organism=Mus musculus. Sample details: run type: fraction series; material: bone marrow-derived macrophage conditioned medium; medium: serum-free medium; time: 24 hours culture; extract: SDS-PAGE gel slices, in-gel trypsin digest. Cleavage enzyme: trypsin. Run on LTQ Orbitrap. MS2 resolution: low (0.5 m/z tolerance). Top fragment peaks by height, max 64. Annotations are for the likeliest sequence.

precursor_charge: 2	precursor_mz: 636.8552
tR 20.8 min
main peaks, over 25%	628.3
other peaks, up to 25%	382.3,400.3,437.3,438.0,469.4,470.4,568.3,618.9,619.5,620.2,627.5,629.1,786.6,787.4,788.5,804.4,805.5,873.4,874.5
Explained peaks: precursor-H2O++ at 628.3 | y8+ at 873.4 | b8+ at 804.4 | b8-NH3+ at 787.4 | y8+ isotope at 874.5 | y8++ at 437.3 | b8-NH3+ isotope at 788.5 | b8+ isotope at 805.5
Potential peptides:
1) QSALPAHVPPQK: probable, 90%
Mods: none; Theoretical neutral mass: 1271.6986 Da; Error: -2.2 ppm; Explained intensity: 74%; Backbone bonds with an ion: 2 of 11; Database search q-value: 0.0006; Protein match: Prosaposin (Psap, Q61207); Residues: 426-437; Residues the ladder does not order: Q1-L4, P5-V8, P9-K12